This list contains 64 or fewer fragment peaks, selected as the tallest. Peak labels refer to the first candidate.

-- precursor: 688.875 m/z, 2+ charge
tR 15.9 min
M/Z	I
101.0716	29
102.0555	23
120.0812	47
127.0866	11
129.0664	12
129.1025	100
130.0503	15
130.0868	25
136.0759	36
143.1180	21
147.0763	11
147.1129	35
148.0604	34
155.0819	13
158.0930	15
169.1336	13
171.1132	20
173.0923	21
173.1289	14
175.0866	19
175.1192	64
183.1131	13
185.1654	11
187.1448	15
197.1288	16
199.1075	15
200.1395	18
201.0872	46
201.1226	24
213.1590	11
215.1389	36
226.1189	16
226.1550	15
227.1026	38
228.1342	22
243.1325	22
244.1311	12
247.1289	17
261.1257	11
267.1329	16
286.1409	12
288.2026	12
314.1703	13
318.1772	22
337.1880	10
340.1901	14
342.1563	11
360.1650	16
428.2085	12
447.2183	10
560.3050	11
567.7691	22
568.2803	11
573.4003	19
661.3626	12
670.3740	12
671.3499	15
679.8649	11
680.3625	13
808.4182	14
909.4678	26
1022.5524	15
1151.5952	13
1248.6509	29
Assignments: 147.1129 y1 +K | 318.1772 y3 +GN | 447.2183 y4 +E | 560.3050 y5 +L | 808.4182 y7 +FT | 909.4678 y8 +T | 1022.5524 y9 +I | 1151.5952 y10 +E | 1248.6509 y11 +P | 226.1550 b2 +KP | 129.1025 y1-H2O | 130.0868 y1-NH3 | 244.1311 y2-NH3 | 337.1880 b3-H2O | 679.8649 prec-H2O 2+ | 680.3625 prec-NH3 2+ | 102.0555 imm. E | 120.0812 imm. F
Proposed peptide: KPEITFTLEGNK
Estimated probability: 0.99
Elemental formula: C62H101N15O20
Calculated mass: 1375.7347 Da
Bonds covered: 9 of 11
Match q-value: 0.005
Observed mass: 1375.735 Da
Termini: one end was not made by the enzyme
Order not fixed by the main ion series: F6-T7, G10-N11

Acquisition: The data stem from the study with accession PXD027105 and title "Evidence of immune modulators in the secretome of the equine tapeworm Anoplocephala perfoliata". Conditions of this sample: organism: Anoplocephala perfoliata; material: excretory-secretory products (culture supernatant of adult worms); medium: supplemented DMEM; time: 5 h in vitro maintenance. Protein digestion was performed with trypsin. Mass spectrometer used: Q Exactive HF.